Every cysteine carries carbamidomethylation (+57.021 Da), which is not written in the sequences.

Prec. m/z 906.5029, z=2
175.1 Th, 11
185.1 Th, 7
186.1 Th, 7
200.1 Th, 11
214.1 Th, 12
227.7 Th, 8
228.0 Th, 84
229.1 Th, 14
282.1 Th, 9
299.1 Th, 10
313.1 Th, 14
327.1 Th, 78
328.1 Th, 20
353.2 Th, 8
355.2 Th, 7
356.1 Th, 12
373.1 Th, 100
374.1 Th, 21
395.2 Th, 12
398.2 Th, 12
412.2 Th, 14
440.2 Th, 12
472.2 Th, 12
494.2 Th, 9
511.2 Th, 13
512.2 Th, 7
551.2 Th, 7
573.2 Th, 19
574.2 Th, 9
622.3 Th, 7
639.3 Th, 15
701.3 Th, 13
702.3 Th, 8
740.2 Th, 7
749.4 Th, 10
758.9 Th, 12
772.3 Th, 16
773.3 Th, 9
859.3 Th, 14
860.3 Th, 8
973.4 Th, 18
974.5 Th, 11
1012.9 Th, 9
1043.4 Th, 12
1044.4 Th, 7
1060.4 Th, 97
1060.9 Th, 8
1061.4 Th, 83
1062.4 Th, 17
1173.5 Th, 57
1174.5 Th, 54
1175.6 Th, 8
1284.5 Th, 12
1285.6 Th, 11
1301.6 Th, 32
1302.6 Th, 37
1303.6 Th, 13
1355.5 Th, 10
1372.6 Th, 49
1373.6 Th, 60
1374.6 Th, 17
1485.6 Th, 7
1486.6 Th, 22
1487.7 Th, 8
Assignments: {"175.1": "y1", "200.1": "a2", "228.0": "b2", "299.1": "a3", "327.1": "b3", "355.2": "y3-H2O", "356.1": "y3-NH3", "373.1": "y3", "374.1": "y3 isotope", "412.2": "a4", "440.2": "b4", "472.2": "y4", "494.2": "b5-NH3", "511.2": "b5", "573.2": "y5", "574.2": "y5 isotope", "622.3": "b6-NH3", "639.3": "b6", "701.3": "y6", "772.3": "y7", "773.3": "y7 isotope", "859.3": "y8", "860.3": "y8 isotope", "973.4": "y9", "974.5": "y9 isotope", "1043.4": "y10-NH3", "1044.4": "y10-NH3 isotope", "1060.4": "y10", "1173.5": "y11", "1284.5": "y12-NH3", "1285.6": "y12-NH3 isotope", "1301.6": "y12", "1355.5": "y13-NH3", "1372.6": "y13", "1485.6": "y14"}
Candidates:
1. LNVLAQISNSAQTVPTR [99%]
Monoisotopic mass: 1810.9901 Da
Precursor error: +0.6 ppm
Explained intensity: 62%
Bonds covered: 14 of 16
Measured neutral mass: 1810.991 Da
Order not fixed by the main ion series: L1-N2, P15-T16

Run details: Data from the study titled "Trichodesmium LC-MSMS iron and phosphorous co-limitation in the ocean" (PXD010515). The biological source of the sample is Trichodesmium erythraeum IMS101. Sample details: strain: IMS101. Proteins were digested with trypsin. Mass spectrometer: Orbitrap Fusion. Fragments were measured at unit resolution, so match them within 0.5 m/z.